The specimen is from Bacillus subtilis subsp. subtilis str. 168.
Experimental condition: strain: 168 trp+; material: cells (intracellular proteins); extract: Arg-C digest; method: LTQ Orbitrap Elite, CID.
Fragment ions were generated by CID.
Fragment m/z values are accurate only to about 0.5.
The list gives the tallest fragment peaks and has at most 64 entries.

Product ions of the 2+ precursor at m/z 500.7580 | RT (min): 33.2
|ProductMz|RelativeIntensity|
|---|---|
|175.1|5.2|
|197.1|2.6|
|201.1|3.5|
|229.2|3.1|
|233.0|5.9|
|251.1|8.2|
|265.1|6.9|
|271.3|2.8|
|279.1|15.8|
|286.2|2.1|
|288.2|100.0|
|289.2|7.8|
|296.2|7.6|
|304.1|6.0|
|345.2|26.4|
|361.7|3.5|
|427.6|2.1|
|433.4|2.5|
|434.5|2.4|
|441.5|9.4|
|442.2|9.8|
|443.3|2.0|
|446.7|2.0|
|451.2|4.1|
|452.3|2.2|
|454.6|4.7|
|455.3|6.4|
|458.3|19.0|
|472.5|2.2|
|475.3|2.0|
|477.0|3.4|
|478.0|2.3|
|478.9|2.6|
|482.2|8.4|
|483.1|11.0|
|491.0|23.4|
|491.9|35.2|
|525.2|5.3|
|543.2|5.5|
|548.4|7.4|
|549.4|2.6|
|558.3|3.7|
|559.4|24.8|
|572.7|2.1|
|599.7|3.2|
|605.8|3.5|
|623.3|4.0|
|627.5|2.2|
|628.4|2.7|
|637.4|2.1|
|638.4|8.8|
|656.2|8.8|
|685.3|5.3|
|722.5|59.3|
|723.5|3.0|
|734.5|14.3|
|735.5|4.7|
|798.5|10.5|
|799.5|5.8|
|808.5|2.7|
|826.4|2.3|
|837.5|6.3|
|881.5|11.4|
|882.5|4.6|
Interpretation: YDYTIGIR, confident, 99%
Modified residues: none
Elemental formula: C46H69N11O14
Calculated monoisotopic mass: 999.5025 Da
Precursor error: -1.1 ppm
Intensity explained: 62%
Bonds covered: 7 of 7
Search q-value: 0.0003
Taxon: Bacillus subtilis
Neutral mass: 999.501 Da
Peak identities: 175.1 y1, 251.1 a2, 279.1 b2, 288.2 y2, 345.2 y3, 442.2 b3, 443.3 b3 13C, 458.3 y4, 491.9 parent-H2O(2+), 525.2 b4-H2O, 543.2 b4, 559.4 y5, 638.4 b5-H2O, 656.2 b5, 722.5 y6, 723.5 y6 13C, 798.5 a7, 808.5 b7-H2O, 826.4 b7, 837.5 y7